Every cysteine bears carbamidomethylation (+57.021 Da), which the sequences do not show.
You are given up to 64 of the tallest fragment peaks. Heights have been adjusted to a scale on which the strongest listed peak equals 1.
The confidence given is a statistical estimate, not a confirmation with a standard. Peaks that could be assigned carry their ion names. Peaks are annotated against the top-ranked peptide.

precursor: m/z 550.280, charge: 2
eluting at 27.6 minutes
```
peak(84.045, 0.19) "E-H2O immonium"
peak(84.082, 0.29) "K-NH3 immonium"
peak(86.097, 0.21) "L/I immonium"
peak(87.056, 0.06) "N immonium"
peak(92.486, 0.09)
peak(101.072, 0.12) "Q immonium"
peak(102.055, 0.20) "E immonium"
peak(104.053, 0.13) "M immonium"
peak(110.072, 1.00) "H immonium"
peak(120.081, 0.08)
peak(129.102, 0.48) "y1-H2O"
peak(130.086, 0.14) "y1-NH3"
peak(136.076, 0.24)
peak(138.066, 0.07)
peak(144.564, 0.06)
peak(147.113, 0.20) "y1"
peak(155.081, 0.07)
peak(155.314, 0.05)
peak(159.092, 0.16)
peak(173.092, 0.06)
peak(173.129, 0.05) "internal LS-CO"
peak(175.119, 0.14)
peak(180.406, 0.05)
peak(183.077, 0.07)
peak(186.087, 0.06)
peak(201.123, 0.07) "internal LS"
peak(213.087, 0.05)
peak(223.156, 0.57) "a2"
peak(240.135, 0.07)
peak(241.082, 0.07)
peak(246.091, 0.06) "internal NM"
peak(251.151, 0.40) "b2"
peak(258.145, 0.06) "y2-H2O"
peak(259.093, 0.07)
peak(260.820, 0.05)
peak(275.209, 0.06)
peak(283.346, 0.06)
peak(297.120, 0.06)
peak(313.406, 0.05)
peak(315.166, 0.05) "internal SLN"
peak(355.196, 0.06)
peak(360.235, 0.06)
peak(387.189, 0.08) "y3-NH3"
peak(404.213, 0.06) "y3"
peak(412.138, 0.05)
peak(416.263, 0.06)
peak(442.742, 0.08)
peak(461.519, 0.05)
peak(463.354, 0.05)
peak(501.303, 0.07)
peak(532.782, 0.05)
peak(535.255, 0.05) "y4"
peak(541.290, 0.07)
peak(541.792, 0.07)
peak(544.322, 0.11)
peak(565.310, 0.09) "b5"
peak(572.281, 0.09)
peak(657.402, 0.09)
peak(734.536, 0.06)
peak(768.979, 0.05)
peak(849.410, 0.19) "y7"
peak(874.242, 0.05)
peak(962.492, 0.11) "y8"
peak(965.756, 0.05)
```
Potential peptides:
1. HLSLNMQEK: firm, 98%
Modifications: none
Molecular formula: C46H78N14O15S
Share of listed intensity explained: 63%
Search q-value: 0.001
Precursor neutral mass: 1098.545 Da
Residues the ladder does not order: S3-N5, Q7-E8

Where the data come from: Origin (species): Dicentrarchus labrax. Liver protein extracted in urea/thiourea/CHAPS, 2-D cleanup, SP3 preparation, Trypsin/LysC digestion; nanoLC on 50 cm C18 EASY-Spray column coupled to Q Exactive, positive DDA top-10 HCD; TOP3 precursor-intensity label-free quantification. Sample conditions: material: liver; time: 85 days of feeding. The protease here was trypsin. Tandem mass spectra were obtained on Q Exactive.